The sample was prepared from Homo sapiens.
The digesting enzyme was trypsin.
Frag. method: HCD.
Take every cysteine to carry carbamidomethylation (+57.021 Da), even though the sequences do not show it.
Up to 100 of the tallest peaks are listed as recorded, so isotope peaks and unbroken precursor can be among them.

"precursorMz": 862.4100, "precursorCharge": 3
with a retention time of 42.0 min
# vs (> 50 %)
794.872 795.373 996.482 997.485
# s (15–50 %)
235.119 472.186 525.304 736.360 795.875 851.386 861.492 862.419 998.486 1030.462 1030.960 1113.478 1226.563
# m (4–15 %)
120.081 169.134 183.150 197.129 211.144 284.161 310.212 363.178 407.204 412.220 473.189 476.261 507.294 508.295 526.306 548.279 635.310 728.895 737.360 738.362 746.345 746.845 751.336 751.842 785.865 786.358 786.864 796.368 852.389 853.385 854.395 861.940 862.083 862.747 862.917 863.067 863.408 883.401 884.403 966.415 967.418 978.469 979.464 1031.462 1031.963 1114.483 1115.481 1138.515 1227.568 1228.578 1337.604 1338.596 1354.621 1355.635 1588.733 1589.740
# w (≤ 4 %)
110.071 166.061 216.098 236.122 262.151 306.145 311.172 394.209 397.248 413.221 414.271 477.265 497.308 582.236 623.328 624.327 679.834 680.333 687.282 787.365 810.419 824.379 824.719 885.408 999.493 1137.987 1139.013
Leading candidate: IPVSQPGMADPHQLFDDTSSAQSR picked at isotope +1 (good, 90%)
PTMs: none | Share of listed intensity explained: 83% | Protein: Protein YIF1B (YIF1B, Q5BJH7) | Measured neutral mass: 2584.208 Da (M+1 peak)
Assignments: 110.07: imm(H), 120.08: imm(F), 169.13: internal PV-CO, 183.15: a2, 197.13: internal PV, 211.14: b2, 216.10: internal SQ, 235.12: internal PH, 236.12: internal PH 13C, 262.15: y2, 284.16: internal PVS, 310.21: b3, 363.18: internal PHQ, 397.25: b4, 412.22: internal PVSQ, 413.22: internal PVSQ 13C, 472.19: internal PGMAD, 473.19: internal PGMAD 13C, 476.26: internal PHQL, 477.27: internal PHQL 13C, 497.31: a5, 507.29: b5-H2O, 508.30: b5-H2O 13C, 525.30: b5, 526.31: b5 13C, 548.28: y5, 623.33: internal PHQLF, 624.33: internal PHQLF 13C, 635.31: y6, 679.83: b13++, 680.33: b13++ 13C, 736.36: y7, 737.36: y7 13C, 738.36: internal PHQLFD, 746.35: y13++, 746.85: y13++ 13C, 785.87: y14-H2O++, 786.36: y14-NH3++, 786.86: y14-NH3++ 13C, 787.37: y14-NH3++ 13C2, 794.87: y14++, 795.37: y14++ 13C, 795.88: y14++ 13C2, 810.42: b8, 824.38: y23+++, 824.72: y23+++ 13C, 851.39: y8, 852.39: y8 13C, 853.39: y8 13C2, 854.40: y8 13C3, 966.42: y9, 967.42: y9 13C, 978.47: b10-H2O, 979.46: b10-NH3, 996.48: b10, 997.49: b10 13C, 998.49: b10 13C2, 999.49: b10 13C3, 1030.46: y19++, 1030.96: y19++ 13C, 1031.46: y19++ 13C2, 1031.96: y19++ 13C3, 1113.48: y10, 1114.48: y10 13C, 1115.48: y10 13C2, 1226.56: y11, 1227.57: y11 13C, 1228.58: y11 13C2, 1337.60: y12-NH3, 1354.62: y12, 1355.64: y12 13C, 1588.73: y14, 1589.74: y14 13C